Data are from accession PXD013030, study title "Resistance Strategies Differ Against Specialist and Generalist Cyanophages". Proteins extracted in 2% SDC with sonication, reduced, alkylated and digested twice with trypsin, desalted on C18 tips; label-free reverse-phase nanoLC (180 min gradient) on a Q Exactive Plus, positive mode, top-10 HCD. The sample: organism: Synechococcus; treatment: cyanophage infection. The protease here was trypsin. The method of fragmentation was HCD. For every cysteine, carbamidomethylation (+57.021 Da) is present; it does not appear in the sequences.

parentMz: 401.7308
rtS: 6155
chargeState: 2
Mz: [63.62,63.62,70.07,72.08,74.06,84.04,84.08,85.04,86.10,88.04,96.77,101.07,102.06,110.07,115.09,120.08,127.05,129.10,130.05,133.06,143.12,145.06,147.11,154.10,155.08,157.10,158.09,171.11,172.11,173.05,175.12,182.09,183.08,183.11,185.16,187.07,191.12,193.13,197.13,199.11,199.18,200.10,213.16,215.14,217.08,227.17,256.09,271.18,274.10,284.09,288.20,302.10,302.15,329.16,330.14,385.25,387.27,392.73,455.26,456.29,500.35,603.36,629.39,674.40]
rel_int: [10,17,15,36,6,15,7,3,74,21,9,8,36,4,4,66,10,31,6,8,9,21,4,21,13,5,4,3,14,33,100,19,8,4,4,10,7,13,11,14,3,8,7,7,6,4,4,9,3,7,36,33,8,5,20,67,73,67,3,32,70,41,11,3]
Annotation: y1 (175.12), y2 (288.20), y3 (385.25), y4 (456.29), y5 (603.36), y6 (674.40), b2 (200.10), y1-17 (158.09), y2-17 (271.18), b2-18 (182.09), b2-17 (183.08), b3-18 (329.16), b3-17 (330.14), a1 (101.07), a2 (172.11), precursor-18(2+) (392.73), imm(P) (70.07), imm(Q-17) (84.04), imm(L/I) (86.10), imm(F) (120.08)
Proposed peptide: QAFAPLR
ID confidence: secure, 99%
Cleavages seen: 6 of 6
Another precursor seems to contribute: DGEIVLR (2+, m/z 401.23): b2 (173.05), b3 (302.10), y3 (387.27), y4 (500.35), y5 (629.39)